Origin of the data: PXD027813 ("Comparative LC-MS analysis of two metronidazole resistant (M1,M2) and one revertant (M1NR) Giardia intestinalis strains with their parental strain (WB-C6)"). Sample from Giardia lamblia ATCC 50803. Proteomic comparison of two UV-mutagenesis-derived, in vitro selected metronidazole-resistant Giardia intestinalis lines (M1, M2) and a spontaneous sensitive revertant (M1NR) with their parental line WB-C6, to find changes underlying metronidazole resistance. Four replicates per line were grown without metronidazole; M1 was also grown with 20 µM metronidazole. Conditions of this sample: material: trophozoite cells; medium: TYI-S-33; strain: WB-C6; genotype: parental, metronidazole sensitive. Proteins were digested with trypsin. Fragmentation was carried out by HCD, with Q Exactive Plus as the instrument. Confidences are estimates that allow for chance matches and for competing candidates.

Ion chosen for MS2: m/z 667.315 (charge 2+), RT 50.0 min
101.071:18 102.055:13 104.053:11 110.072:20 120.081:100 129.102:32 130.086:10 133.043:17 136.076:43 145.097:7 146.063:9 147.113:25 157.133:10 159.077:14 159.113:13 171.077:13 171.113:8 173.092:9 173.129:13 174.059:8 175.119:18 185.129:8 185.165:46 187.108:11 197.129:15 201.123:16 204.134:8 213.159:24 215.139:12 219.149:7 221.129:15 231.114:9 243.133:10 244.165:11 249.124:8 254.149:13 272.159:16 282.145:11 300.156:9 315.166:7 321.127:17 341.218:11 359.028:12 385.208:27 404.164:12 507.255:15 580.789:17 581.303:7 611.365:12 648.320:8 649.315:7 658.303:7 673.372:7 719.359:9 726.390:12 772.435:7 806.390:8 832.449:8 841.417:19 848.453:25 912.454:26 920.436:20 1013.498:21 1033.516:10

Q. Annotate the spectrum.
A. 104.053 (imm. M), 120.081 (imm. F), 129.102 (y1-18), 130.086 (y1-17), 146.063 (a1), 147.113 (y1), 174.059 (b1), 244.165 (y2), 321.127 (b2), 341.218 (y3), 404.164 (b3-18), 507.255 (y9^2), 580.789 (y10^2), 611.365 (y5), 658.303 (prec-18^2), 726.390 (y6), 841.417 (y7), 912.454 (y8), 1013.498 (y9)

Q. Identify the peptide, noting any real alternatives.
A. (ac)-MFTADDNRPPK
How sure: 0.99
Alternatives: nothing close

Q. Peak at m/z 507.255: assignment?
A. Peak m/z 507.255 -> y9^2: the last 9 residues (TADDNRPPK), charge 2+.

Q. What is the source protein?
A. Uncharacterized protein (GL50803_008968, A8BCI0, Giardia intestinalis), residues 1 to 11.

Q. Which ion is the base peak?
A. m/z 120.081: imm. F, the immonium ion of phenylalanine.